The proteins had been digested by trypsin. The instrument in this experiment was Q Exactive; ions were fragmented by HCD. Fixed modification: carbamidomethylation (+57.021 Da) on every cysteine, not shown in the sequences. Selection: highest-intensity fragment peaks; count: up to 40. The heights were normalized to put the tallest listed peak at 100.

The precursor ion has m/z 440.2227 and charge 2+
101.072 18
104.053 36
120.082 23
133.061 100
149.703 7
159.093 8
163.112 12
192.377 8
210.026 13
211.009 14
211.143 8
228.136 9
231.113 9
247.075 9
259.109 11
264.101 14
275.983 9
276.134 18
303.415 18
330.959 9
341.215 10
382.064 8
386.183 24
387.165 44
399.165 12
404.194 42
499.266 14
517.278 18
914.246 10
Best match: QFQIVMN
Estimated confidence: 0.99
Modifications: none
Mass error: -1.3 ppm
Matched intensity: 69%
Bond coverage: 5 of 6
Measured neutral mass: 878.431 Da
Cleavage: one end was not made by the enzyme
Stretches of unproven order: Q1-F2
Peak labels:
| m/z | ion |
|---|---|
| 133.061 | y1 |
| 387.165 | b3-NH3 |
| 404.194 | b3 |
| 104.053 | M immonium |
| 386.183 | b3-H2O |
| 120.082 | F immonium |
| 517.278 | b4 |
| 101.072 | a1 |
| 276.134 | b2 |
| 264.101 | y2 |
| 499.266 | b4-H2O |
| 259.109 | b2-NH3 |
| 247.075 | y2-NH3 |